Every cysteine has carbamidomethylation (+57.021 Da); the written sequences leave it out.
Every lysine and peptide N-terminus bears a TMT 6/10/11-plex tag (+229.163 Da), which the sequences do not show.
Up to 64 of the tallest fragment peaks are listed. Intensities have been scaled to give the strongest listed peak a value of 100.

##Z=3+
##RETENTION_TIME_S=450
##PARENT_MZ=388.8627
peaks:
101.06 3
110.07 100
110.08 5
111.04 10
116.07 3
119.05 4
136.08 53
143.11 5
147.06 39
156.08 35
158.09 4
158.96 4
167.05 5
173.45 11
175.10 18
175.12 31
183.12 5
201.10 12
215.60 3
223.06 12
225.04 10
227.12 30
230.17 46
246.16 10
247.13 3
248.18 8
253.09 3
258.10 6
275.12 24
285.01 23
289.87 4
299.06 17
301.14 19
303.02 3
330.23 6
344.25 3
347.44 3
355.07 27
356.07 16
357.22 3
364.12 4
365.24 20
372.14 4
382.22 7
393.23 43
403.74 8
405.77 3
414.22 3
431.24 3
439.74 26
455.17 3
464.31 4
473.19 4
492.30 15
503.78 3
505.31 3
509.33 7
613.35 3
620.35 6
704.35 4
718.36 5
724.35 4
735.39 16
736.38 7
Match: YVQDHHH [0.85]
Modified residues: only the fixed ones; Share of listed intensity explained: 44%; Bond coverage: 5 of 6; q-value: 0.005; Source protein: NADH dehydrogenase [ubiquinone] iron-sulfur protein 6, mitochondrial (At3g03070, Q9M9M6); Organism: Arabidopsis thaliana
Fragment ions: y1 156.08, y3²⁺ 215.60, b1 393.23, b2 492.30, b3 620.35, b4 735.39, y2-H2O 275.12, b4-NH3 718.36, a1 365.24, a2 464.31, Imm-H 110.07, Imm-Y 136.08, cleaved tag 230.17

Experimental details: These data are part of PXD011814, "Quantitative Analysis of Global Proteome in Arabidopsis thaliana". The sample was obtained from Arabidopsis thaliana. Sample details: material: seedling. Proteins were proteolysed with trypsin. MS2 spectra: HCD, acquired on Q Exactive.